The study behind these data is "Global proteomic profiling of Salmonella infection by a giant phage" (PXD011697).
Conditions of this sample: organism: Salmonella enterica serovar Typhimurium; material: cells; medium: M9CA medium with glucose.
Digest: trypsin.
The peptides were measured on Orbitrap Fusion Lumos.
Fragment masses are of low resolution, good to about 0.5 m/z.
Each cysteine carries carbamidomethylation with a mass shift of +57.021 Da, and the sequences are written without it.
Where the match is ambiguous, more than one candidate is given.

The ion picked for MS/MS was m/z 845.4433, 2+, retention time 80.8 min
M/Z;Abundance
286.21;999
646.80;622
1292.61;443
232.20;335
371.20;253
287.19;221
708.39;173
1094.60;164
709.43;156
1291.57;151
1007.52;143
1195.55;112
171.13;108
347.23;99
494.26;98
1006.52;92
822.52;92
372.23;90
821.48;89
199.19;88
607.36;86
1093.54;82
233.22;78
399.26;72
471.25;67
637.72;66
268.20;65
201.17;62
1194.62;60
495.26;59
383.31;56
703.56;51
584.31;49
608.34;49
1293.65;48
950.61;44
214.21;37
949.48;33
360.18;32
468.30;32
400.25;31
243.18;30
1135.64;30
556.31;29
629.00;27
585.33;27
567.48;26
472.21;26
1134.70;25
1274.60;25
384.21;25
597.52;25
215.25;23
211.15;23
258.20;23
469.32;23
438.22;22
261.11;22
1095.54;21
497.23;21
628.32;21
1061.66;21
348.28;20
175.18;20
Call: LGDLPTSGQITLFDGR (confidence 99%)
Mods: none | Molecular formula: C74H120N20O25 | Monoisotopic mass: 1688.8733 Da | Error: -0.8 ppm | Cleavages seen: 14 of 15 | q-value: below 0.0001
Matched peaks: 175.18: y1 | 232.20: y2 | 347.23: y3 | 494.26: y4 | 607.36: y5 | 708.39: y6 | 821.48: y7 | 949.48: y8 | 1006.52: y9 | 1093.54: y10 | 1194.62: y11 | 1291.57: y12 | 646.80: y12^2 | 171.13: b2 | 286.21: b3 | 399.26: b4 | 214.21: y2-H2O | 1274.60: y12-NH3 | 268.20: b3-H2O | 258.20: a3 | 371.20: a4 | 468.30: a5